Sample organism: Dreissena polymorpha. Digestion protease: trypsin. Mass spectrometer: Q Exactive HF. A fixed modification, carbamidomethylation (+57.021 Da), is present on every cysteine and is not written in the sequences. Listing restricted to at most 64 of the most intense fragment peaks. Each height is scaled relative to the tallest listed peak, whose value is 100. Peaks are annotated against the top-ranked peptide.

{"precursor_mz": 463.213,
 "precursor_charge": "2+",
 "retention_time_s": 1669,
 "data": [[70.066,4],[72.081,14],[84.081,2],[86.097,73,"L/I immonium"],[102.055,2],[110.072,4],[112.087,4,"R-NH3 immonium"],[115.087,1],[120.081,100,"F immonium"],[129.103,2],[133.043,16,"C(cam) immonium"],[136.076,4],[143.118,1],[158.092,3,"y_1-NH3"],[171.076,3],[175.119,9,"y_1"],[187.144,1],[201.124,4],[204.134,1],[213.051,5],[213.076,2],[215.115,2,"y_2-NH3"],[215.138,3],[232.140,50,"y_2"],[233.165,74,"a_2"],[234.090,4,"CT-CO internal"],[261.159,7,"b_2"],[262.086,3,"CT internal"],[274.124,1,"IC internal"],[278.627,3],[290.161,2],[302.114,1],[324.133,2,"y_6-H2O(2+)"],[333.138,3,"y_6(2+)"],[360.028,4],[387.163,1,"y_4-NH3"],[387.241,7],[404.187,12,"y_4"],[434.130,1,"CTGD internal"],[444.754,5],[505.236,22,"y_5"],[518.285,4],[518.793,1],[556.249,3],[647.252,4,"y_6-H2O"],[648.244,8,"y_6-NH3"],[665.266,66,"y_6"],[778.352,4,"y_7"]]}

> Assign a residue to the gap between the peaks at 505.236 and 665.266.
Gap 160.030: cysteine (C) with carbamidomethylation, residue mass 160.031.

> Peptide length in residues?
It contains 8 residues.

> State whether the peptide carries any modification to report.
No, none to report.

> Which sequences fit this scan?
FICTGDGR
Conf.: 0.99

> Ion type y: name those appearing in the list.
y1, y2, y4, y5, y6 and y7.

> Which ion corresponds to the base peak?
m/z 120.081 corresponds to F immonium, i.e. the immonium ion of phenylalanine.

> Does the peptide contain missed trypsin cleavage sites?
Zero missed sites.